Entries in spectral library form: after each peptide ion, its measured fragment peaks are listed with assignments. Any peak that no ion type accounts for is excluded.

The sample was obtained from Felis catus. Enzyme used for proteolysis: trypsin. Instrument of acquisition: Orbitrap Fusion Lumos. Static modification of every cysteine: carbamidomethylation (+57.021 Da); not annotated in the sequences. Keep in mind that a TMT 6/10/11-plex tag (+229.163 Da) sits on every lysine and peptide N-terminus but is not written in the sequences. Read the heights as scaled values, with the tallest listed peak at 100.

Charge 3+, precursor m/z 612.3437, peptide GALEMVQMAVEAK
101.071 5 Imm-Q
102.055 9 Imm-E
104.053 16 Imm-M
228.134 9 internal VQ
230.170 31 whole tag
300.154 9 internal AVE
331.145 8 internal QMA
376.277 43 y1
447.313 39 y2
471.313 10 b3
576.356 45 y3
600.356 46 b4
675.424 36 y4
703.401 6 a5
731.396 100 b5
746.462 25 y5
830.464 45 b6
877.508 9 y6
958.523 41 b7
P(correct): 0.99

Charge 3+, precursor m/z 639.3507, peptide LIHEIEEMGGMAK
102.055 13 Imm-E
104.053 6 Imm-M
110.071 21 Imm-H
230.171 40 whole tag
243.134 6 internal EI
259.093 6 internal EE
297.203 55 b3^2+
343.255 13 b1
361.725 100 b4^2+
372.179 5 internal EIE
376.277 51 y1
418.267 24 b5^2+
447.314 40 y2
456.340 42 b2
482.789 49 b6^2+
538.304 9 b7-H2O^2+
547.311 54 b7^2+
565.408 6 a3
578.357 11 y3
593.398 36 b3
635.378 32 y4
641.341 9 b9^2+
669.848 10 b10^2+
692.399 78 y5
722.443 45 b4
823.441 25 y6
835.523 9 b5
952.476 9 y7
1063.524 7 y8-H2O
1081.529 13 y8
1093.613 9 b7
1194.614 7 y9
P(correct): 0.99

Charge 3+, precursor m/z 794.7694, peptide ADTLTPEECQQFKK
230.170 100 whole tag
301.207 15 b1
376.276 45 y1
416.234 44 b2
517.284 26 b3
630.366 31 b4
731.415 46 b5
733.536 18 y2
826.447 23 y9^2+
876.966 17 y10^2+
880.602 23 y3
984.030 19 y12^2+
P(correct): 0.99

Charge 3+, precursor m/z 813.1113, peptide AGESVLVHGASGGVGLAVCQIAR
110.071 51 Imm-H
175.118 7 y1
195.087 10 internal HG
230.169 7 whole tag
237.134 5 internal VH
246.156 3 y2
266.124 4 internal HGA
289.096 3 internal CQ
294.155 2 internal VHG
353.157 2 internal HGAS
402.181 3 internal CQI
487.271 7 b3
511.795 20 b8^2+
540.305 31 b9^2+
556.292 5 b4-H2O
574.303 24 b4
575.824 13 b10^2+
610.335 3 b11-H2O^2+
619.342 6 b11^2+
638.846 6 b12-H2O^2+
645.376 15 a5
647.329 6 y5
655.361 5 b5-H2O
667.359 2 b13-H2O^2+
673.371 66 b5
676.362 13 b13^2+
725.896 4 b14^2+
746.397 7 y6
754.405 11 b15^2+
758.459 7 a6
767.900 3 y16-H2O^2+
776.903 16 y16^2+
786.455 100 b6
807.440 5 p-NH3^3+
810.949 4 b16^2+
817.435 16 y7
846.467 5 b17^2+
857.528 8 a7
885.523 74 b7
895.999 3 b18^2+
930.518 6 y8
987.539 34 y9
1086.607 6 y10
1143.627 11 y11
1200.650 24 y12
1287.682 34 y13
1358.719 19 y14
1397.736 3 y15-H2O
1398.720 4 y15-NH3
1415.740 58 y15
1552.802 11 y16
P(correct): 0.99

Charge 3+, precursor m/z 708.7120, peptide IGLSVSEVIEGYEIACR
102.055 11 Imm-E
136.075 14 Imm-Y
175.119 13 y1
199.071 5 internal SE-H2O
215.139 5 internal IE-CO
217.081 9 internal SE
221.092 5 internal GY
230.170 21 whole tag
243.133 5 internal IE
318.123 7 y2-NH3
335.150 8 y2
406.187 15 y3
513.360 13 b3
519.271 23 y4
582.381 12 b4-H2O
600.391 34 b4
648.312 14 y5
699.459 30 b5
768.481 21 b6-H2O
786.492 17 b6
811.376 17 y6
868.397 79 y7
887.539 13 a7
897.523 13 b7-H2O
915.533 100 b7
979.432 10 y8-H2O
986.609 7 a8
997.439 63 y8
1014.601 56 b8
1110.522 35 y9
1127.688 6 b9
1313.749 5 b11
P(correct): 0.99